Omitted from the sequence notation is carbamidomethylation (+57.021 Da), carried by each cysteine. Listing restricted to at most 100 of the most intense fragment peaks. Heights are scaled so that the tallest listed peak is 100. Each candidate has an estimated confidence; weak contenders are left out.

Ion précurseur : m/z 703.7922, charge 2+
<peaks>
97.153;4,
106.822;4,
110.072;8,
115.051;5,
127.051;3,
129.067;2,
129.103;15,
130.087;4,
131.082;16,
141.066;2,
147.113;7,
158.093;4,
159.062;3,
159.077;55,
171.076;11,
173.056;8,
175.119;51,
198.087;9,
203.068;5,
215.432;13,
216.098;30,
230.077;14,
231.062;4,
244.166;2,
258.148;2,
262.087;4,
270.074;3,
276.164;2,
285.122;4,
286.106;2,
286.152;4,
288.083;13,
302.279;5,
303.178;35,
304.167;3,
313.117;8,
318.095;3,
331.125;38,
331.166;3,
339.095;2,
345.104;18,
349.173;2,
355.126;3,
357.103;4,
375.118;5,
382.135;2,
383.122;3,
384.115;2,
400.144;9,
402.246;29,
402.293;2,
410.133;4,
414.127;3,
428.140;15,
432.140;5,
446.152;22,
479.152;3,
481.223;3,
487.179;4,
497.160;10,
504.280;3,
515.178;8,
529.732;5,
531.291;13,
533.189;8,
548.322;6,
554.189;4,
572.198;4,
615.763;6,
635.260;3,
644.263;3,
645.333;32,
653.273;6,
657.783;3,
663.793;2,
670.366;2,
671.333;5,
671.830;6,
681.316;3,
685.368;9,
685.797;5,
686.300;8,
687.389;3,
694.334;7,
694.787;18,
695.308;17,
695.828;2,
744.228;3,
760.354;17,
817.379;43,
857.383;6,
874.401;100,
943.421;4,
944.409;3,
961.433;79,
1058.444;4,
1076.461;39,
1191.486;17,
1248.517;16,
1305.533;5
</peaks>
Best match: TGGDDSGGDNEVQR
ID confidence: 99%
Elemental formula: C52H83N19O27
Explained intensity: 75%
Bonds covered: 13 of 13
Protein: 26S proteasome regulatory ATPase subunit (Esi_0455_0003, D7G1P5)
Residues: 30-43
Protein's organism: Ectocarpus siliculosus
Peak labels: 175.119 y1; 303.178 y2; 402.246 y3; 531.291 y4; 645.333 y5; 760.354 y6; 817.379 y7; 874.401 y8; 961.433 y9; 481.223 y9 2+; 1076.461 y10; 1191.486 y11; 1248.517 y12; 1305.533 y13; 653.273 y13 2+; 159.077 b2; 216.098 b3; 331.125 b4; 446.152 b5; 533.189 b6; 158.093 y1-NH3; 286.152 y2-NH3; 857.383 y8-NH3; 943.421 y9-H2O; 944.409 y9-NH3; 1058.444 y10-H2O; 529.732 y10-H2O 2+; 644.263 y13-H2O 2+; 141.066 b2-H2O; 198.087 b3-H2O; 313.117 b4-H2O; 428.140 b5-H2O; 515.178 b6-H2O; 572.198 b7-H2O; 131.082 a2; 694.787 precursor-H2O 2+; 115.051 internal GG; 173.056 internal GD; 203.068 internal DS; 230.077 internal DN; 231.062 internal DD; 288.083 internal GDD; 318.095 internal DDS; 345.104 internal GGDD

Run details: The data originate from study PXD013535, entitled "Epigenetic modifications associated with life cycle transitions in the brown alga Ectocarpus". The sample was sourced from Ectocarpus siliculosus. The sample: strain: Ec32; material: histones from isolated nuclei; extract: acid-extracted histones, SDS-PAGE gel band, protease digest. Protein digestion was performed with trypsin. Recorded with HCD fragmentation (instrument: Q Exactive HF-X).